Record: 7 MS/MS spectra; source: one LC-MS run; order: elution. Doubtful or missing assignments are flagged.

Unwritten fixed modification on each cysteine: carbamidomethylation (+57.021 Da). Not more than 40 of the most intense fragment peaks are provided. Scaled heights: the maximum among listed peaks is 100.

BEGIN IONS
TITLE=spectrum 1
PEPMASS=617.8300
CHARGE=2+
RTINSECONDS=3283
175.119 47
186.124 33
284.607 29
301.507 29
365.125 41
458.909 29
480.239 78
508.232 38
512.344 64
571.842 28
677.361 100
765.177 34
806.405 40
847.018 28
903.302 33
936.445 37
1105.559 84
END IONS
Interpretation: KGIEEPYLER isolated at M+1 - firm
Fragment assignments: 175.119 y1 +R | 677.361 y5 | 806.405 y6 +E | 1105.559 y9 +GIE | 186.124 b2 +KG

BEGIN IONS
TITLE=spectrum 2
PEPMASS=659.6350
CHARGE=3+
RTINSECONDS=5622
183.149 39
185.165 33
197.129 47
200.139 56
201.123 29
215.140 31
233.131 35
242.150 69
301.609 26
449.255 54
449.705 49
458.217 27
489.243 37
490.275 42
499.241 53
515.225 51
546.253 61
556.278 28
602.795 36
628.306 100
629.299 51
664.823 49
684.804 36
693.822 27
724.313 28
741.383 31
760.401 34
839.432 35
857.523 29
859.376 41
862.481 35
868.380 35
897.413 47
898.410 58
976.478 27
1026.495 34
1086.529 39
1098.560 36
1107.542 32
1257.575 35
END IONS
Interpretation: LQEGYECADWYICK(+14.02)K - speculative
Fragment assignments: 449.255 y3 +CK(+14.02)K | 1026.495 y7 | 1257.575 y9 +CA | 629.299 y9^2+ | 693.822 y10^2+ +E | 868.380 y13^2+ +EGY | 242.150 b2 +LQ | 684.804 y10-H2O^2+ | 859.376 y13-H2O^2+

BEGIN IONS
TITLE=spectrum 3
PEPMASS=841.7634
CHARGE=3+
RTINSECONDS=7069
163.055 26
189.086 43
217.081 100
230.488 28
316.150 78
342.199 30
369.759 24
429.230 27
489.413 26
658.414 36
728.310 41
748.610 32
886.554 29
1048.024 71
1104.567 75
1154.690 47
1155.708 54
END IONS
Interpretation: SEVLNCGYGHGYSVLEVVNAVKK isolated at M+1 - tentative; else SEVLN(+0.98)CGYGHGYSVLEVVNAVKK - speculative
Fragment assignments under the best match: 658.414 y6 | 217.081 b2 +SE | 316.150 b3 +V | 429.230 b4 +L | 189.086 a2

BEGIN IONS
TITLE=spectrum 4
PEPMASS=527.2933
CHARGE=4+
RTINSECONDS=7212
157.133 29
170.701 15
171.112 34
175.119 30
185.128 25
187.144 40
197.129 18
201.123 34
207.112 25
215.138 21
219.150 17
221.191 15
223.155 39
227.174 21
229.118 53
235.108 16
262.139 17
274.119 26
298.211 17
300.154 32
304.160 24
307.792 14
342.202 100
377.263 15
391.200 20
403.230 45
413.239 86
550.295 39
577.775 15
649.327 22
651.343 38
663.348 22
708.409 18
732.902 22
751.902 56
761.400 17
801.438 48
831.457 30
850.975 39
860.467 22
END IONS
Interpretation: IGSFVVSIGQKEVEELKDK isolated at M+1 - good
Fragment assignments: 262.139 y2 +DK | 761.400 y6 | 860.467 y7 +V | 751.902 y13^2+ | 801.438 y14^2+ +V | 850.975 y15^2+ +V | 171.112 b2 +IG | 550.295 y9-H2O^2+ | 391.200 internal-GSFV

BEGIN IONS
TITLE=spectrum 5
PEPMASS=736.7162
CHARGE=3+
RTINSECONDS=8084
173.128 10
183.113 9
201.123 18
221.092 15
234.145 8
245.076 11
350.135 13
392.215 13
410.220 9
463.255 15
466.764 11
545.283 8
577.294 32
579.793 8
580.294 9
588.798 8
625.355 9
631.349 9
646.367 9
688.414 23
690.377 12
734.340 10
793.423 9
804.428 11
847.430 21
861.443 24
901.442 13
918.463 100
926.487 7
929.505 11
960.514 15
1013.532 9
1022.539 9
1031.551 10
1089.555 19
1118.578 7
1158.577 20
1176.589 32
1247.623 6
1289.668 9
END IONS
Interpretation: YGEIDRIIESLGGNINAGTSK isolated at M+1 - firm
Fragment assignments: 234.145 y2 +SK | 392.215 y4 +GT | 463.255 y5 +A | 577.294 y6 +N | 690.377 y7 +I | 804.428 y8 +N | 861.443 y9 +G | 918.463 y10 +G | 1031.551 y11 +L | 1118.578 y12 +S | 1247.623 y13 +E | 929.505 y18^2+ | 1022.539 y20^2+ +GE | 221.092 b2 +YG | 350.135 b3 +E | 734.340 b6 +IDR | 847.430 b7 +I | 960.514 b8 +I | 1089.555 b9 +E | 545.283 b9^2+ | 1176.589 b10 +S | 588.798 b10^2+ | 1289.668 b11 +L | 901.442 y10-NH3 | 1013.532 y11-H2O | 1158.577 b10-H2O | 579.793 b10-H2O^2+ | 173.128 internal-SL-CO | 183.113 internal-SL-H2O | 201.123 internal-SL | 580.294 b10-H2O^2+ isotope

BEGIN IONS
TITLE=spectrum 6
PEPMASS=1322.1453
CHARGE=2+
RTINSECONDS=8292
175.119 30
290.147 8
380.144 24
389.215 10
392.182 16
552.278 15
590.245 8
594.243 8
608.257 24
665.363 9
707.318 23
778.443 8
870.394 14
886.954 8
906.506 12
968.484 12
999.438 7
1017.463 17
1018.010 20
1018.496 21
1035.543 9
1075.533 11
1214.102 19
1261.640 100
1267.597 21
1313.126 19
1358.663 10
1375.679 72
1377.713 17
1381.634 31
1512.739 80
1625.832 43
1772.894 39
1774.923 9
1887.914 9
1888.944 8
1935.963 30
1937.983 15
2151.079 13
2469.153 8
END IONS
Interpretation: TDYIDVYFLHNPEEQLLYVDR isolated at M+1 - firm
Fragment assignments: 175.119 y1 +R | 290.147 y2 +D | 389.215 y3 +V | 552.278 y4 +Y | 665.363 y5 +L | 778.443 y6 +L | 906.506 y7 +Q | 1035.543 y8 +E | 1261.640 y10 +PE | 1375.679 y11 +N | 1512.739 y12 +H | 1625.832 y13 +L | 1772.894 y14 +F | 886.954 y14^2+ | 1935.963 y15 +Y | 968.484 y15^2+ | 1018.010 y16^2+ +V | 1075.533 y17^2+ +D | 380.144 b3 +TDY | 608.257 b5 +ID | 707.318 b6 +V | 870.394 b7 +Y | 1017.463 b8 +F | 1267.597 b10 +LH | 1381.634 b11 +N | 1358.663 y11-NH3 | 590.245 b5-H2O | 999.438 b8-H2O | 1313.126 p-NH3^2+ | 392.182 internal-DYI

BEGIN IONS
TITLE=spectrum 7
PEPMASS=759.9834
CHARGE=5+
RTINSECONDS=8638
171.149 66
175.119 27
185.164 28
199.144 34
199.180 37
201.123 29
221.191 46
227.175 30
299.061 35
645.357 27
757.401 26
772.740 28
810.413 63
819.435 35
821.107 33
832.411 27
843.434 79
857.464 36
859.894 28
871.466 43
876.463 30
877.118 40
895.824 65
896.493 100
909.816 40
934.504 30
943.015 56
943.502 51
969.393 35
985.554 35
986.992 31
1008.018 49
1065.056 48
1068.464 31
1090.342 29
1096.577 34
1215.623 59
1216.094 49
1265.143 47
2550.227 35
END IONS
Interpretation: SDGSPTYNFVVVVDDALMGITHVIRGEDHIPN(+0.98)TPK isolated at M+1 - tentative; else SDGSPTYNFVVVVDDALMGITHVIRGEDHIPNTPK isolated at M+2 - speculative
Fragment assignments under the best match: 943.015 y17^2+ | 1065.056 y19^2+ +LM | 1215.623 y22^2+ +DDA | 1265.143 y23^2+ +V | 909.816 y25^3+ +VV | 969.393 b9 | 1068.464 b10 +V | 934.504 y17-NH3^2+

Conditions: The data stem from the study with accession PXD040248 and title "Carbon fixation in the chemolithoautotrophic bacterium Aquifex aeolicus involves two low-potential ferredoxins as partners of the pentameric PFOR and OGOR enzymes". The biological source of the sample is Aquifex aeolicus. The sample: strain: VF5; material: cells; medium: SME mineral medium with H2/CO2 and thiosulfate; time: late exponential phase; extract: soluble fraction. Proteolytic enzyme: trypsin. The instrument was Q Exactive, and the fragmentation method was HCD.